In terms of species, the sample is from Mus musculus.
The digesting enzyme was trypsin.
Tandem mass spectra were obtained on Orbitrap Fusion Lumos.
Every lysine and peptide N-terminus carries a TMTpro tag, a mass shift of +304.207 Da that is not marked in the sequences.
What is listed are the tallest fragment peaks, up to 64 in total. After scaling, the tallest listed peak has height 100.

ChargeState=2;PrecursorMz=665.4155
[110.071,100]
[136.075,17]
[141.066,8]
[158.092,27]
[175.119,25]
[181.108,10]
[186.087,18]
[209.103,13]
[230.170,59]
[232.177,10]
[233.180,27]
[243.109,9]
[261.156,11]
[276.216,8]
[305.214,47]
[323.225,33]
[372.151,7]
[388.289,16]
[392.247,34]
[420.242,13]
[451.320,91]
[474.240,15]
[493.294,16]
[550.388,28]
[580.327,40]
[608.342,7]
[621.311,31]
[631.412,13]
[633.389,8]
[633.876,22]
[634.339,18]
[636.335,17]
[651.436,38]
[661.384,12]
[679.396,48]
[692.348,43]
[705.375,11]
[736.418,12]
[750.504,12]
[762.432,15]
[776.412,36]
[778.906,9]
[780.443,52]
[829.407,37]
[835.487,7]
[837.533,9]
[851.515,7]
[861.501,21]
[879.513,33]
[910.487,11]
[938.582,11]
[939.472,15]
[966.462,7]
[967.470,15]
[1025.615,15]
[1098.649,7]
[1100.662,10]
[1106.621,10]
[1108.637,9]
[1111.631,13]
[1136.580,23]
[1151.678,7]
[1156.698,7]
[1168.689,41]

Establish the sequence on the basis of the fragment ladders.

In neutral form, the 2+ precursor at m/z 665.4155 has a mass of 1328.816 Da.

y series, read from the C-terminus, beginning at water plus a proton (19.018):
y1 451.320: +432.302 = K(+304.21)
y2 550.388: +99.068 = V
y3 651.436: +101.048 = T
y4 750.504: +99.068 = V
y5 837.533: +87.029 = S
y6 938.582: +101.049 = T
From the final y ion to the whole peptide (MH+): 391.24 = S with the terminal +304.21

Reading the b ions from the N-terminus, with a proton (1.007) as the start:
b1 392.247: +391.240 = S with the terminal +304.21
b2 493.294: +101.047 = T
b3 580.327: +87.033 = S
b4 679.396: +99.069 = V
b5 780.443: +101.047 = T
b6 879.513: +99.070 = V
Subtracting water and the last b ion from MH+: 432.30 = K(+304.21)

It matches STSVTVK, which is 1328.816 Da by calculation.

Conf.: almost certain, 99%
Annotated peaks:
305.214: cleaved tag
392.247: b1+
451.320: y1+
493.294: b2+
550.388: y2+
580.327: b3+
651.436: y3+
661.384: b4-H2O+
679.396: b4+
750.504: y4+
762.432: b5-H2O+
780.443: b5+
837.533: y5+
851.515: a6+
861.501: b6-H2O+
879.513: b6+
938.582: y6+